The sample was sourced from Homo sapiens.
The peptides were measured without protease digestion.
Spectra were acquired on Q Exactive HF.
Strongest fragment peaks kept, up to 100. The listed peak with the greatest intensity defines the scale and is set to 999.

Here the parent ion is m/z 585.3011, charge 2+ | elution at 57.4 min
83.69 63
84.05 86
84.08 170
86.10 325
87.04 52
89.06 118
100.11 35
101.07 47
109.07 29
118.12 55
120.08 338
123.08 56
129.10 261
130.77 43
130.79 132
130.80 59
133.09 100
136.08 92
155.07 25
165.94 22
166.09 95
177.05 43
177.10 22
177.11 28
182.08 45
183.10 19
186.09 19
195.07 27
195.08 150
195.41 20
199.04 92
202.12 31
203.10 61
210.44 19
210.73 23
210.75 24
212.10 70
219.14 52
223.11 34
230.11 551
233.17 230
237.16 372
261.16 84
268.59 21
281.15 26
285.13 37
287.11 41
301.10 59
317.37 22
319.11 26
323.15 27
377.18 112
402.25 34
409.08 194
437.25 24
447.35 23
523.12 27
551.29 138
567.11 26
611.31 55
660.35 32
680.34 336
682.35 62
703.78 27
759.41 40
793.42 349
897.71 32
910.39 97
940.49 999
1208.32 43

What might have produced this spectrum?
{"TQFIENRVY": "99%"}

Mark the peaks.
940.49: y7+
230.11: b2+
793.42: y6+
120.08: imm. F
680.34: y5+
86.10: imm. L/I
233.17: internal FI-CO
551.29: y4+
377.18: b3+
136.08: imm. Y
84.05: imm. E-H2O
261.16: internal FI
212.10: b2-H2O+
101.07: imm. Q
182.08: y1+
202.12: a2+
281.15: y2+
437.25: y3+

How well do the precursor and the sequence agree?
0.0 ppm, based on a calculated m/z of 585.3011.